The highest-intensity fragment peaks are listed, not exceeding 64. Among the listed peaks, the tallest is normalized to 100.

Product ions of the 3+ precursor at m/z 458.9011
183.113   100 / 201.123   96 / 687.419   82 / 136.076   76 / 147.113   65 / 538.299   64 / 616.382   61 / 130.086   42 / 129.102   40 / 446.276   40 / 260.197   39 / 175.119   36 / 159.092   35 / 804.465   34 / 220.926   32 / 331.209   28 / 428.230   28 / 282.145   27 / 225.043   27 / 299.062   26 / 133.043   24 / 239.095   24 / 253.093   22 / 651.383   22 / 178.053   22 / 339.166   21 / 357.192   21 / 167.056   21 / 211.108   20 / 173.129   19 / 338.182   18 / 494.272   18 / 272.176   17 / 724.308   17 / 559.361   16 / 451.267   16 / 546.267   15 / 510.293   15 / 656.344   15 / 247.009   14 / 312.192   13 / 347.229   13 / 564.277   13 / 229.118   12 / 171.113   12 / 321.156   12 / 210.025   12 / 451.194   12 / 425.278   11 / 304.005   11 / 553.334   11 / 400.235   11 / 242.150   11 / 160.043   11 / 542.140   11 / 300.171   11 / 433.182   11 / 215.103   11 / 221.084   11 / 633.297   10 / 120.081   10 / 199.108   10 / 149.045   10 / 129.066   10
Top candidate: DHPTLC[+57.0215]ISLYR
Confidence: 99%
Mass error: +3.8 ppm
Matched intensity: 23%
Protein match: Poly(A)-specific ribonuclease PNLDC1 (PNLDC1, Q8NA58)
Measured neutral mass: 1373.681 Da
Order not shown by the fragments: D1-H2, P3-T4
Fragment ions:
- 133.043: Imm-C(cam)
- 136.076: Imm-Y
- 175.119: y1
- 253.093: b2
- 312.192: int PTL
- 321.156: y2-NH3
- 338.182: y2
- 433.182: b4-H2O
- 451.194: b4
- 451.267: y3
- 538.299: y4
- 546.267: b5-H2O
- 564.277: b5
- 651.383: y5
- 724.308: b6

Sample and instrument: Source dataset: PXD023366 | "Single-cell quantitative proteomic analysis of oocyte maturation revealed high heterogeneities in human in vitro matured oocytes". Sample source (organism): Homo sapiens. Recorded for this sample: material: oocyte (single cell); time: germinal vesicle stage; treatment: none (immature). Peptides were generated by digestion with trypsin. Fragmentation by HCD; spectra measured on Q Exactive HF.